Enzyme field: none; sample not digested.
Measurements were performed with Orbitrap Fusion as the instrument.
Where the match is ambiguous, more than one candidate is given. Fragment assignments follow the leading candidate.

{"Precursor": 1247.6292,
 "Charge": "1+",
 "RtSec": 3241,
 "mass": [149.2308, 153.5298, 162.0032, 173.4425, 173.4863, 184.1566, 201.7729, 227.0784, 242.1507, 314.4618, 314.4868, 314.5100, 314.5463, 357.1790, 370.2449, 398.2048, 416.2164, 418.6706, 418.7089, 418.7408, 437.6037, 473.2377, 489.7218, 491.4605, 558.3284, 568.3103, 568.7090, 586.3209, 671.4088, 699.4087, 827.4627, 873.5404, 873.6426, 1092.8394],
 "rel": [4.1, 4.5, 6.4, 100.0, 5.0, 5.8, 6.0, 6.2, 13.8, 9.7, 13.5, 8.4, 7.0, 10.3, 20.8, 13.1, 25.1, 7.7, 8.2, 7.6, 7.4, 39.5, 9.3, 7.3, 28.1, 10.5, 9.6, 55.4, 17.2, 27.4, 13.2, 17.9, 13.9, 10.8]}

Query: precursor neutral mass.
1246.622 Da, obtained as 1 × (m/z − 1.00728).

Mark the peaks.
b4 = 416.2164; b5 = 473.2377; b6 = 586.3209; b7 = 699.4087; b8 = 827.4627; b6-H2O = 568.3103; a6 = 558.3284; a7 = 671.4088; internal AGI = 242.1507; internal IQD = 357.1790; internal KAGI = 370.2449

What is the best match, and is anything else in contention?
SEKAGIIQDTW
Certainty: 0.99

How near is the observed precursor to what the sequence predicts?
theoretical_mz=1247.6266; error=+2.0 ppm.

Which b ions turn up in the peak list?
b4, b5, b6, b7 and b8.

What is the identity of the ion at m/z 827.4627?
The ion b8 gives the peak at m/z 827.4627; it corresponds to the first 8 residues (SEKAGIIQ), charge 1+.

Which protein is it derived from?
Ribosome-binding protein 1 (RRBP1, Q9P2E9), residues 675 to 685.